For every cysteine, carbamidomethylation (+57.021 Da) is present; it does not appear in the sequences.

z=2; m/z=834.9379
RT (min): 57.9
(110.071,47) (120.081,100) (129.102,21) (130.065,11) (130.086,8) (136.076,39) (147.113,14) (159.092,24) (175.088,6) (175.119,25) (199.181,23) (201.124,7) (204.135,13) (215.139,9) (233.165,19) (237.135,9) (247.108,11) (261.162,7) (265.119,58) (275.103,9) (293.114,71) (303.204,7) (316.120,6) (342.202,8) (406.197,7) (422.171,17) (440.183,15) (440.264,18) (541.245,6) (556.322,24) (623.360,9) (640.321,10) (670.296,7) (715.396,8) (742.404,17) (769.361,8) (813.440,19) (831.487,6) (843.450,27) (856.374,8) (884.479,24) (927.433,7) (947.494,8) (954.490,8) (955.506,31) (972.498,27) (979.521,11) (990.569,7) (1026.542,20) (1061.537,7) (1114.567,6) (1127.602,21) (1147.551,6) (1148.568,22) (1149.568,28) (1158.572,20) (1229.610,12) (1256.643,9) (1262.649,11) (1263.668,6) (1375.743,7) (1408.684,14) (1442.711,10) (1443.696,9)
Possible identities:
* LIDAETAAAAWPNVAR	high
Modified residues: none
Chemical formula: C74H117N21O23
Theoretical neutral mass: 1667.8631 Da
Share of listed intensity explained: 23%
Backbone bonds with an ion: 11 of 15
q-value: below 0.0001
Organism: Oryctolagus cuniculus
Precursor neutral mass: 1667.861 Da
Order not shown by the fragments: P12-A15
Peak labels: 159.09 Imm-W | 175.12 y1 | 199.18 a2 | 342.20 b3 | 556.32 y5 | 742.40 y6 | 813.44 y7 | 884.48 y8 | 955.51 y9 | 1026.54 y10 | 1127.60 y11 | 1256.64 y12 | 1442.71 y14

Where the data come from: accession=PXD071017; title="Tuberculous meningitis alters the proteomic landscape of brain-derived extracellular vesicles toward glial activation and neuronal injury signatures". This one is from Oryctolagus cuniculus. Proteins were cut into peptides with trypsin. Acquisition was done on Orbitrap Exploris 240.